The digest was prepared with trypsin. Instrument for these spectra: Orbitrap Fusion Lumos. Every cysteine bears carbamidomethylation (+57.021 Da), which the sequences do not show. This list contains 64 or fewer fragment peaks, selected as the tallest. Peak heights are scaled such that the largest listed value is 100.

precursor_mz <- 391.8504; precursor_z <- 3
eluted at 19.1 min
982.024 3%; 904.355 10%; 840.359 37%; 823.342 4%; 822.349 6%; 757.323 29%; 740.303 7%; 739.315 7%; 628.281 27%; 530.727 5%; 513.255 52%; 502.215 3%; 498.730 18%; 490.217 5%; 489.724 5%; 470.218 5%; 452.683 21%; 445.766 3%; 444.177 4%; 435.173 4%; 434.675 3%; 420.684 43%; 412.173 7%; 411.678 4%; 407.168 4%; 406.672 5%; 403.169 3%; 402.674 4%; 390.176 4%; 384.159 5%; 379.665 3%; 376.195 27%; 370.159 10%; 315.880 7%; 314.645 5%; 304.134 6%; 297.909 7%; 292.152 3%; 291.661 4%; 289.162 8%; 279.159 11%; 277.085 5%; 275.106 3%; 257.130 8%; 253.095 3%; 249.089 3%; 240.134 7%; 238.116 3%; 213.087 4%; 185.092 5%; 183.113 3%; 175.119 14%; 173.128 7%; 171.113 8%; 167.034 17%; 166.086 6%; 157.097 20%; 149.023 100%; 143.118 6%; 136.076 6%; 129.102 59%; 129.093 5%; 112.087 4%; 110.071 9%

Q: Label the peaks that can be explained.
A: 175.12 -> y1 +R, 289.16 -> y2 +N, 376.20 -> y3 +S, 513.26 -> y4 +H, 257.13 -> y4++, 628.28 -> y5 +D, 314.65 -> y5++, 757.32 -> y6 +E, 904.36 -> y7 +M[Oxidation], 452.68 -> y7++, 502.22 -> y8++ +V, 530.73 -> y9++ +G, 171.11 -> b2 +LG, 739.32 -> y6-H2O, 740.30 -> y6-NH3, 370.16 -> y6-H2O++, 840.36 -> y7-CH4SO, 420.68 -> y7-CH4SO++, 470.22 -> y8-CH4SO++, 498.73 -> y9-CH4SO++, 143.12 -> a2, 304.13 -> int GVM[Oxidation], 110.07 -> H immonium, 112.09 -> R-NH3 immonium

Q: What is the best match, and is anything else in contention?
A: LGVM[Oxidation]EDHSNR
Match probability: 0.99